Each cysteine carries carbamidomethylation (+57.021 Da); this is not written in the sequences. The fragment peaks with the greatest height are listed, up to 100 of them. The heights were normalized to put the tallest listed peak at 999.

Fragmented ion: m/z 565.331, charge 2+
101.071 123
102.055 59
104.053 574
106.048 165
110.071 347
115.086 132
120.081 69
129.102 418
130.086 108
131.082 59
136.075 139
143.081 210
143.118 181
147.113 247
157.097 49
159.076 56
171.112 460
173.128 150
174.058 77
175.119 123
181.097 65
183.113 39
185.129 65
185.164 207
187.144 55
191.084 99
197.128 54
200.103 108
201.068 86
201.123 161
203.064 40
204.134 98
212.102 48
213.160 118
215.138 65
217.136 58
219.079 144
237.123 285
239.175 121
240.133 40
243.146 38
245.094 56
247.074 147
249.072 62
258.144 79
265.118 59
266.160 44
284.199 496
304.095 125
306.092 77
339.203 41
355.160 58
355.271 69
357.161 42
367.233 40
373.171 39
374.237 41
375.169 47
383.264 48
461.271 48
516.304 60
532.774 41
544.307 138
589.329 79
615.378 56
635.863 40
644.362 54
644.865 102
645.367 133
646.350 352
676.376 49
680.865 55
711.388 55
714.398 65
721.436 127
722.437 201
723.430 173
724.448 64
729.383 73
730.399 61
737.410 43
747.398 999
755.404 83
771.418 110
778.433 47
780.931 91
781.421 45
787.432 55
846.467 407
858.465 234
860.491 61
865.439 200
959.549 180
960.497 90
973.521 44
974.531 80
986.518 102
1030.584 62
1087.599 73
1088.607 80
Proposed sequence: VALVTGAGSGIGK
Certainty: likely
Alternatives: VALVTGGASGIGK (long shot)
Another sequence also explains some of the peaks.
Observed mass: 1128.647 Da
Peak labels for the leading candidate:
- 747.398: y9
- 284.199: b3
- 171.112: b2
- 129.102: y1-H2O
- 846.467: y10
- 646.350: y8
- 147.113: y1
- 143.118: a2
- 959.549: y11
- 130.086: y1-NH3
- 204.134: y2
- 589.329: y7
- 258.144: int. VTG
- 729.383: y9-H2O
- 355.271: a4
- 1030.584: y12
- 383.264: b4
- 461.271: y5
- 374.237: y4
- 240.133: int. VTG-H2O

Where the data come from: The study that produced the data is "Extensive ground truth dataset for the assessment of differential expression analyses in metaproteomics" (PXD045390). Proteins were subjected to digestion with trypsin. The peptide ions were fragmented by HCD; the mass spectrometer was Orbitrap Exploris 480.